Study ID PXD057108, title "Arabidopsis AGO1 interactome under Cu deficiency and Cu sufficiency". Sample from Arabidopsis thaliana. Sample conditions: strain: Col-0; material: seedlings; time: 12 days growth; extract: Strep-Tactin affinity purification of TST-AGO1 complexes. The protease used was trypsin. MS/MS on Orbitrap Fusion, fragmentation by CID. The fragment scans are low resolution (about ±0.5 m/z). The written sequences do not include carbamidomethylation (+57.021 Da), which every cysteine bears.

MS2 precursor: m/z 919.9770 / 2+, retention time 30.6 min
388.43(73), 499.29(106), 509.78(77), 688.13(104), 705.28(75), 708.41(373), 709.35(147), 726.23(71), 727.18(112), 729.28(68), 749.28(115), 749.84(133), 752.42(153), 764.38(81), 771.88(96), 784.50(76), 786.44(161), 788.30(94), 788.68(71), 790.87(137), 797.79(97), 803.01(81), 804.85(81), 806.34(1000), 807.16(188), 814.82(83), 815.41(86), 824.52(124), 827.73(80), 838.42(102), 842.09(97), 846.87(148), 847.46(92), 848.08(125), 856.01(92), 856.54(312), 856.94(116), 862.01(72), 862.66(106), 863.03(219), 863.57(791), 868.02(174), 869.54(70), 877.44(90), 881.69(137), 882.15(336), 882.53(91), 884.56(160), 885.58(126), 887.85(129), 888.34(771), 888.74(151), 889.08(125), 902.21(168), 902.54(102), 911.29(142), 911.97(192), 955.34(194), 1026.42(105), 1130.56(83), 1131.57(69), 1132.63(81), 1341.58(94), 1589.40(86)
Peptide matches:
#1 KHIVGM(ox)TGDGVNDAPALK [moderate]
#2 HIVGM(ox)TGDGVNDAPALKK [very low]
Different peptides fit this precursor.
What each peak is (top candidate): y5 499.29; y8 827.73; y9 884.56; y17++ 856.01; b9 955.34; b17++ or y17-H2O++ 846.87; parent-H2O++ 911.29